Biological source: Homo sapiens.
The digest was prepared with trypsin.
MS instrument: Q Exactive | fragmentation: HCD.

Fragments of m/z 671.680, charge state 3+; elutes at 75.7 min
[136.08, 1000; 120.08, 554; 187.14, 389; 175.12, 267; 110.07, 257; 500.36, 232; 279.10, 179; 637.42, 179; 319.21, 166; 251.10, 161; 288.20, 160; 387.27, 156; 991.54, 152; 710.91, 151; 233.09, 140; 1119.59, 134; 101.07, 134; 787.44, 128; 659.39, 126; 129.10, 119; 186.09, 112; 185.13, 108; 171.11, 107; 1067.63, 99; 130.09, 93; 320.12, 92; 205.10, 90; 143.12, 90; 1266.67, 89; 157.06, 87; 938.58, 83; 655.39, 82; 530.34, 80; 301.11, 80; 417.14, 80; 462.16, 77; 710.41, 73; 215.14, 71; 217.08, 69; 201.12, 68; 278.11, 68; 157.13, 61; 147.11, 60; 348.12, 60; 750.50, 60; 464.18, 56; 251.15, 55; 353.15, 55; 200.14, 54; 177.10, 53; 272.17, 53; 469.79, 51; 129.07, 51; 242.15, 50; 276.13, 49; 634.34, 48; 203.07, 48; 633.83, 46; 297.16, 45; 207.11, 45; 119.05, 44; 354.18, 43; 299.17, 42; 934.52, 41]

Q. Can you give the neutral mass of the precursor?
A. From (m/z − 1.00728) × 3 we get 2012.018 Da.

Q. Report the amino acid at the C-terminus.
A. Arginine, R.

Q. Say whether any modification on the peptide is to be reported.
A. Yes. Reportable: a diglycine remnant of ubiquitin on K15.

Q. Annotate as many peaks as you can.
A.
| m/z | ion |
|---|---|
| 175.12 | y1 +R |
| 288.20 | y2 +L |
| 530.34 | y3 +K(+114.04) |
| 659.39 | y4 +E |
| 787.44 | y5 +Q |
| 934.52 | y6 +F |
| 991.54 | y7 +G |
| 1119.59 | y9 +GA |
| 1266.67 | y10 +F |
| 633.83 | y10++ |
| 279.10 | b2 +YD |
| 464.18 | b4 +GQ |
| 251.10 | a2 |
| 129.07 | internal-GA |
| 143.12 | internal-AV-CO |
| 157.13 | internal-IA-CO |
| 171.11 | internal-AV |
| 177.10 | internal-FG-CO |
| 185.13 | internal-IA |
| 186.09 | internal-GQ |
| 205.10 | internal-FG |
| 242.15 | internal-QI |
| 276.13 | internal-FQ |
| 299.17 | internal-GQI |
| 301.11 | internal-DGQ |
| 101.07 | imm(Q) |
| 120.08 | imm(F) |
| 136.08 | imm(Y) |
| 634.34 | y10++ 13C |

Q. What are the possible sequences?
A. YDGQIAVFGAGFQEK(+114.04)LR, probability 99%

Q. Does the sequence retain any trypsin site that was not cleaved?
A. No.

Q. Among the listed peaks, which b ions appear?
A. b2 and b4.